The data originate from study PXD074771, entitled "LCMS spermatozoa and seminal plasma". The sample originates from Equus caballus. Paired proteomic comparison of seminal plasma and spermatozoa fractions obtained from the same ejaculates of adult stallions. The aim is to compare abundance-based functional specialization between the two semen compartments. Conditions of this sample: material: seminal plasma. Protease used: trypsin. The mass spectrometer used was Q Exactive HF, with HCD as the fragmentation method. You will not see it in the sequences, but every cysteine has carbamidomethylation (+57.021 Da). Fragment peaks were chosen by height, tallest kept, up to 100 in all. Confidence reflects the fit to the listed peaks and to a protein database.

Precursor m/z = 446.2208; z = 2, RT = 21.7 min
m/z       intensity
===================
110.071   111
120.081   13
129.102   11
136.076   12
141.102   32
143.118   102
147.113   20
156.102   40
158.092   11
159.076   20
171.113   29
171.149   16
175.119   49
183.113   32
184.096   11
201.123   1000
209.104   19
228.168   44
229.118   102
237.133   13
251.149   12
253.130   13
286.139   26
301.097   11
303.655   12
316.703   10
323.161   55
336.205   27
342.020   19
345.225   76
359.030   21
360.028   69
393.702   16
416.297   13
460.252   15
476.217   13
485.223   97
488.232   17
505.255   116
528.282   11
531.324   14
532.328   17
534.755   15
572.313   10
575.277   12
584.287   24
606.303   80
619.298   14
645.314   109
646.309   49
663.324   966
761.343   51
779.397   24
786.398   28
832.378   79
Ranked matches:
1) DIGTCGLR - 98%
Modified residues: only the fixed ones; Calculated mass: 890.4280 Da; Matched intensity: 73%; Backbone bonds with an ion: 5 of 7; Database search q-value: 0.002; From protein: Beta/alpha-defensin C-terminal domain-containing protein (F6V4F0); Protein's organism: Equus caballus; Precursor neutral mass: 890.427 Da
Marked peaks:
IG-CO internal	143.12
y1-NH3	158.09
GT internal	159.08
IG internal	171.11
y1	175.12
a2	201.12
b2	229.12
y4++	253.13
b3	286.14
y5++	303.66
y6-H2O++	323.16
y3	345.23
y4-NH3	488.23
y4	505.26
y5	606.30
y6-H2O	645.31
y6	663.32